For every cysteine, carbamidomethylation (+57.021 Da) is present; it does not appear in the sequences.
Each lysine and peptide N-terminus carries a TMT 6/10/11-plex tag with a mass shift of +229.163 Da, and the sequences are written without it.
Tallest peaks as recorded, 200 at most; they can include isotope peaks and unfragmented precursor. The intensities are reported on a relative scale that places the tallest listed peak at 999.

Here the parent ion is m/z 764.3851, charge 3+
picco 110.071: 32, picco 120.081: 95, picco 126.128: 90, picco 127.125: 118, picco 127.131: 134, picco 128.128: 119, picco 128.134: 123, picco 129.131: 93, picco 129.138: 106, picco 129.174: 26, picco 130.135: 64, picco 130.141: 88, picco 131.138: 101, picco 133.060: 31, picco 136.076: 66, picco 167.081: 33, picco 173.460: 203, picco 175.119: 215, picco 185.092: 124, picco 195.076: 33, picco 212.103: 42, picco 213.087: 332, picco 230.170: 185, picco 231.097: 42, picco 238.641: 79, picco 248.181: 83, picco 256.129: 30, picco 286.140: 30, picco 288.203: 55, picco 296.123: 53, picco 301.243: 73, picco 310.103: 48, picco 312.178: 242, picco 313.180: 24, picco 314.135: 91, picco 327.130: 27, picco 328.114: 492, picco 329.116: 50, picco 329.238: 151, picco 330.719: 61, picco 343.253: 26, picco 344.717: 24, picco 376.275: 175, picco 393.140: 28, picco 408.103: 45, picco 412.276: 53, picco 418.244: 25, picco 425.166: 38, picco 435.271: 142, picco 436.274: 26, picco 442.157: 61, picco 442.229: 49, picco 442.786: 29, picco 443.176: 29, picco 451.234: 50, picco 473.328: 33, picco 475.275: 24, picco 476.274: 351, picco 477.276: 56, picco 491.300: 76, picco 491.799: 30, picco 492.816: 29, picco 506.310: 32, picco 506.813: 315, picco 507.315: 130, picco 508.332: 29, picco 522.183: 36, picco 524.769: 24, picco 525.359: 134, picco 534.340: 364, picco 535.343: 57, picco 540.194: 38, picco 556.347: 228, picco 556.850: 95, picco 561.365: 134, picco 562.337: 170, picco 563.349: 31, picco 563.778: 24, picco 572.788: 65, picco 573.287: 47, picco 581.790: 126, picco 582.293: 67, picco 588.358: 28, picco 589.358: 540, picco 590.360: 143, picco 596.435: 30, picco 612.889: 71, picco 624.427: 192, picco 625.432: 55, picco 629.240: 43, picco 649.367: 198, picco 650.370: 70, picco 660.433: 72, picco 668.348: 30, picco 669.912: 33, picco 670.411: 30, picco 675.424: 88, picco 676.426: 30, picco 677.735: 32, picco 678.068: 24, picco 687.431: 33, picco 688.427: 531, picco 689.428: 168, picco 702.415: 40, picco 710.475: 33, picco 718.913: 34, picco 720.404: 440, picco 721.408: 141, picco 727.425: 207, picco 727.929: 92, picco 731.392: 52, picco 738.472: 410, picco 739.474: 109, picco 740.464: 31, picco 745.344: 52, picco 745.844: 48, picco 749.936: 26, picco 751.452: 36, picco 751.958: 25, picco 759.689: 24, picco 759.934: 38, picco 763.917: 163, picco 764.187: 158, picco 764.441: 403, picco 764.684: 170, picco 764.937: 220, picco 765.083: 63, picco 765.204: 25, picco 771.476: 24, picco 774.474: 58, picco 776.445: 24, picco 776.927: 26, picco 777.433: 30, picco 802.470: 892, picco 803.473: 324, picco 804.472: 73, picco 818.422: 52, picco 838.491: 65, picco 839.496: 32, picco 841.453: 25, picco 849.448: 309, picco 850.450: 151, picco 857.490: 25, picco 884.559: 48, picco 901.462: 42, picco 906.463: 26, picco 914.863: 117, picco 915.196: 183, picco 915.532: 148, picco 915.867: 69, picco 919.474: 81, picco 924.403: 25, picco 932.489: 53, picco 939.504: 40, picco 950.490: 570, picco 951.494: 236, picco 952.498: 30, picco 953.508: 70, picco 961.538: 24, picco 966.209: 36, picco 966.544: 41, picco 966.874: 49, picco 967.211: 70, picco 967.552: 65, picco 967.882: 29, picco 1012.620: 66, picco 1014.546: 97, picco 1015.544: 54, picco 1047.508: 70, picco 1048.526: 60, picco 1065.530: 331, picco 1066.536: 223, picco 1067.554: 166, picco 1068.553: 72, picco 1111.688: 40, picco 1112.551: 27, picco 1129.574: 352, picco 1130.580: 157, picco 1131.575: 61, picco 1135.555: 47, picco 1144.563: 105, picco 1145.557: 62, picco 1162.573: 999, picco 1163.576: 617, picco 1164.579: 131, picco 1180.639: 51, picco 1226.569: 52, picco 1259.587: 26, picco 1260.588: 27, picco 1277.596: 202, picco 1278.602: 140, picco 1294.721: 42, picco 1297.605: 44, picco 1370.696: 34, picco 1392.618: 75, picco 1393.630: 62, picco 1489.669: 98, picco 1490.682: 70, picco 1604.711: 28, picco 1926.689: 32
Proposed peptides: {"VM(ox)LVNPDDPDTEADVFLR": "99%"}
Modified residues: oxidation on M2; Molecular formula: C97[13C]4H160N23[15N]O34S; Error: -0.8 ppm; Share of listed intensity explained: 67%; Source protein: Cilia- and flagella-associated protein 161 (CFAP161, Q6P656); Observed mass: 2290.133 Da; Residues whose order the peaks leave open: none
Fragment annotation: 1162.57 y10; 802.47 b5; 1163.58 y10 13C; 950.49 y8; 589.36 b3; 688.43 b4; 328.11 int(PDD); 720.40 y6; 738.47 b5-CH4SO; 534.34 y4; 1129.57 b8; 476.27 b2; 213.09 int(PD); 1065.53 y9; 803.47 b5 13C; 849.45 y7; 951.49 y8 13C; 1066.54 y9 13C; 175.12 y1; 1277.60 y11; 649.37 y5; 624.43 b4-CH4SO; 230.17 intact tag; 689.43 b4 13C; 1130.58 b8 13C; 850.45 y7 13C; 329.24 b1; 590.36 b3 13C; 435.27 y3; 721.41 y6 13C; 1278.60 y11 13C; 525.36 b3-CH4SO; 561.37 a3; 127.13 reporter ion; 1164.58 y10 13C2; 581.79 y10(2+); 185.09 int(PD-CO); 128.13 reporter ion; 128.13 reporter ion; 127.13 reporter ion; 739.47 b5-CH4SO 13C; 129.14 reporter ion; 1144.56 y10-H2O; 131.14 reporter ion; 1489.67 y13; 1014.55 b7; 120.08 F immonium; 129.13 reporter ion; 314.14 int(PDT); 126.13 reporter ion; 130.14 reporter ion; 1392.62 y12; 301.24 a1; 804.47 b5 13C2; 660.43 a4; 1047.51 y9-H2O; 650.37 y5 13C; 1490.68 y13 13C; 582.29 y10(2+) 13C; 572.79 y10-H2O(2+); 130.14 reporter ion; 1145.56 y10-H2O 13C; 1393.63 y12 13C; 442.16 int(NPDD); 1131.58 b8 13C2; 774.47 a5; 535.34 y4 13C; 477.28 b2 13C; 625.43 b4-CH4SO 13C; 288.20 y2; 1015.54 b7 13C; 296.12 int(PDT-H2O); 412.28 b2-CH4SO; 932.49 y8-H2O; 745.34 y13(2+); 329.12 int(PDD) 13C; 745.84 y13(2+) 13C; 573.29 y10-H2O(2+) 13C; 629.24 int(PDTEAD); 212.10 int(NP); 231.10 int(TE); 425.17 int(PDDP); 540.19 int(PDDPD); 286.14 int(ADV); 952.50 y8 13C2; 443.18 int(PDTE); 327.13 int(NPD); 1112.55 b8-NH3; 1260.59 y11-H2O 13C; 436.27 y3 13C; 1259.59 y11-H2O; 418.24 y3-NH3

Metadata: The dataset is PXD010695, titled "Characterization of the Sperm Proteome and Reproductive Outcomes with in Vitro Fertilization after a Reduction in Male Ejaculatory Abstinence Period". The sample is from Homo sapiens. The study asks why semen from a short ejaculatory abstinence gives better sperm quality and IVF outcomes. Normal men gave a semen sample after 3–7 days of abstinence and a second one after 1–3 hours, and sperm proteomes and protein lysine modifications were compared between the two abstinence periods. Sample conditions: material: sperm from semen; clinical group: normal. Protein cleavage by trypsin. Acquired on Orbitrap Fusion with HCD.